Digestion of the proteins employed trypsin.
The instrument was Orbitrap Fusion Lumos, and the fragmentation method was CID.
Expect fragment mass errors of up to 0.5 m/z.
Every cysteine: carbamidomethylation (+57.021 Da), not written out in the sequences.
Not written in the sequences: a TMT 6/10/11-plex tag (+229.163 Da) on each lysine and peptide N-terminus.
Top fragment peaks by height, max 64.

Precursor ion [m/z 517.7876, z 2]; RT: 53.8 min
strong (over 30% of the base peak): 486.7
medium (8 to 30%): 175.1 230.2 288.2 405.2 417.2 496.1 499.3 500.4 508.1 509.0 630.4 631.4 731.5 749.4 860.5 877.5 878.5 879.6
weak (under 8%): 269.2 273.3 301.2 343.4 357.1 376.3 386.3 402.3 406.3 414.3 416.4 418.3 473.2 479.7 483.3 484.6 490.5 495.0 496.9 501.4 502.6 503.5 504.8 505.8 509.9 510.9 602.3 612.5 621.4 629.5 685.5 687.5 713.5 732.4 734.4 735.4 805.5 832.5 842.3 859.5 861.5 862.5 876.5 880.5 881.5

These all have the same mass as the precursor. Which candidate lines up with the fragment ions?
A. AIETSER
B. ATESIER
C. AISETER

AISETER, listed as C.

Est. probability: 0.99
Labelled peaks:
y1 175.1
a1 273.3
b1 301.2
a2 386.3
y3 405.2
y3 isotope 406.3
b2 414.3
b3-H2O 483.3
b3 501.4
prec-H2O 2+ 509.0
a4 602.3
y5 621.4
b4 630.4
b4 isotope 631.4
b5-H2O 713.5
b5 731.5
b5 isotope 732.4
y6 734.4
y6 isotope 735.4
a6 832.5
b6 860.5
b6 isotope 861.5